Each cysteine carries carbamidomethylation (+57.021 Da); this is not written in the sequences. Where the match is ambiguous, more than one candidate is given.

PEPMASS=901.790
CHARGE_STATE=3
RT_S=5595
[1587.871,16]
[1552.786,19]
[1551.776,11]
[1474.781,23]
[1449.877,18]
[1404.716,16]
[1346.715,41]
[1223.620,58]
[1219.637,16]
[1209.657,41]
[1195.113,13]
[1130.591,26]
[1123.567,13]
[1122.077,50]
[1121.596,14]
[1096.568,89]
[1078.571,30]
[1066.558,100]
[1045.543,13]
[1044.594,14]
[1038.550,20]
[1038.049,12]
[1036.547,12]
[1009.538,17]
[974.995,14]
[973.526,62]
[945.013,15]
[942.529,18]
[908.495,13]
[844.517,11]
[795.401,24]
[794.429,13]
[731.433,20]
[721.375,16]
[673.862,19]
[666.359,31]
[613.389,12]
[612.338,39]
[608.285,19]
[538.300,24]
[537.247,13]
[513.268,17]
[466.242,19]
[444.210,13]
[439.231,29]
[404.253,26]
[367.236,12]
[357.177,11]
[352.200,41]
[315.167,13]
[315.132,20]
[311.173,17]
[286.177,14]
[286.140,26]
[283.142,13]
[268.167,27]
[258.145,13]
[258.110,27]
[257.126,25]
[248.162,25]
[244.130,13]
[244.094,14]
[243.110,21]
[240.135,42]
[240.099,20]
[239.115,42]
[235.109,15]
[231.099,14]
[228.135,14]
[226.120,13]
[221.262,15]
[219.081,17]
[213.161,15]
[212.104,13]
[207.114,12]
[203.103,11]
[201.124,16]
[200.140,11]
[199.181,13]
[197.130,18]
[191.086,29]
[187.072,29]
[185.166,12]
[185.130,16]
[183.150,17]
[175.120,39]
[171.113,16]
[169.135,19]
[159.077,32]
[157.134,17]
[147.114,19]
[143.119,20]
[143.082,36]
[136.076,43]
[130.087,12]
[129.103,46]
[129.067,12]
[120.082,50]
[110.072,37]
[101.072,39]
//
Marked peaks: 175.120 is y1 +R, 466.242 is y3 +YQ, 666.359 is y5 +SI, 795.401 is y6 +E, 908.495 is y7 +L, 1009.538 is y8 +T, 1096.568 is y9 +S, 1209.657 is y10 +I, 1346.715 is y11 +H, 673.862 is y11++, 1474.781 is y12 +Q, 1587.871 is y13 +L, 794.429 is y13++, 945.013 is y16++ +STI, 973.526 is y17++ +G, 1038.049 is y18++ +E, 1066.558 is y19++ +G, 1130.591 is y20++ +Q, 1195.113 is y21++ +E, 1223.620 is y22++ +G, 159.077 is b2 +AS, 258.145 is b3 +V, 315.167 is b4 +G, 444.210 is b5 +E, 1078.571 is y9-H2O, 1121.596 is y20-H2O++, 1122.077 is y20-NH3++, 240.135 is b3-H2O, 187.072 is internal GE, 201.124 is internal IS, 226.120 is internal SVG-H2O, 240.099 is internal EQ-H2O, 244.094 is internal GEG, 244.130 is internal SVG, 258.110 is internal EQ, 286.140 is internal VGE, 315.132 is internal GEQ, 439.231 is internal HIST, 101.072 is imm(Q), 110.072 is imm(H), 136.076 is imm(Y), 1038.550 is y18++ iso1
Suggested sequence: ASVGEQGEGSTILQHISTLESIYQR
Match confidence: 0.99
Bond coverage: 19 of 24
Source protein: Signal transducer and activator of transcription 6 (STAT6, P42226)
Species: Homo sapiens
Observed mass: 2702.348 Da
Stretches of unproven order: A1-S2, S10-I12, S21-I22, Y23-Q24

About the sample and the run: Taxon: Homo sapiens. Conditions of this sample: material: bladder tissue; method: LC-MS/MS, Q Exactive HF. How were the ions fragmented? By HCD.